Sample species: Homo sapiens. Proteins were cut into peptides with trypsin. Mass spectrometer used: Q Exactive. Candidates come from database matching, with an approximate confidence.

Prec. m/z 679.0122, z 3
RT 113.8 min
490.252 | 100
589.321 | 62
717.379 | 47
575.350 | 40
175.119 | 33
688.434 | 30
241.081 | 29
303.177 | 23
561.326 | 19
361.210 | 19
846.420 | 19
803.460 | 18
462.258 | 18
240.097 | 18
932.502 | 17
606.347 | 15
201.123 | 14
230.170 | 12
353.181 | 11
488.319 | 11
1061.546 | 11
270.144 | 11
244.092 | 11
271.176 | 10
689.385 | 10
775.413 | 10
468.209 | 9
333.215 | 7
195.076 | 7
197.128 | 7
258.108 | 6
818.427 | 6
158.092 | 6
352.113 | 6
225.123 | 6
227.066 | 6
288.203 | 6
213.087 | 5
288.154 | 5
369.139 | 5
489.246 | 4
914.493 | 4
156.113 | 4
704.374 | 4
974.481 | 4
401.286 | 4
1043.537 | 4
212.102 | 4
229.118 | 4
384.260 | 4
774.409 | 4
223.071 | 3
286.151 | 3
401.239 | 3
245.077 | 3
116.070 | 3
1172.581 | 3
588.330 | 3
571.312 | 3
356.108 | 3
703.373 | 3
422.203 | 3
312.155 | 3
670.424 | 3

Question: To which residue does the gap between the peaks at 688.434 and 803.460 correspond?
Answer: The gap comes to 115.026. The residue that fits is aspartate (D), residue mass 115.027.

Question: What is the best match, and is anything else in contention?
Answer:
  [TMT6plex]-MEVQEQEEDISSLIR, probability 0.99

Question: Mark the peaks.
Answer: 175.12 [y1], 288.20 [y2], 401.29 [y3], 488.32 [y4], 575.35 [y5], 688.43 [y6], 803.46 [y7], 932.50 [y8], 1061.55 [y9], 361.21 [b1], 490.25 [b2], 589.32 [b3], 717.38 [b4], 846.42 [b5], 974.48 [b6], 158.09 [y1-NH3], 271.18 [y2-NH3], 384.26 [y3-NH3], 670.42 [y6-H2O], 914.49 [y8-H2O], 1043.54 [y9-H2O], 1172.58 [y10-NH3], 571.31 [b3-H2O], 333.22 [a1], 462.26 [a2], 561.33 [a3], 689.39 [a4], 818.43 [a5], 201.12 [internal IS], 227.07 [internal ED-H2O], 229.12 [internal EV], 240.10 [internal QE-H2O], 245.08 [internal ED], 258.11 [internal QE], 270.14 [internal ISS-H2O], 288.15 [internal ISS], 401.24 [internal ISSL], 230.17 [intact tag]

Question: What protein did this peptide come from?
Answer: DNA-dependent protein kinase catalytic subunit (PRKDC, P78527), residues 3218 to 3232.

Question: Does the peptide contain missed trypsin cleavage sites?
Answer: No missed cleavages.

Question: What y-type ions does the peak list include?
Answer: y1, y2, y3, y4, y5, y6, y7, y8 and y9.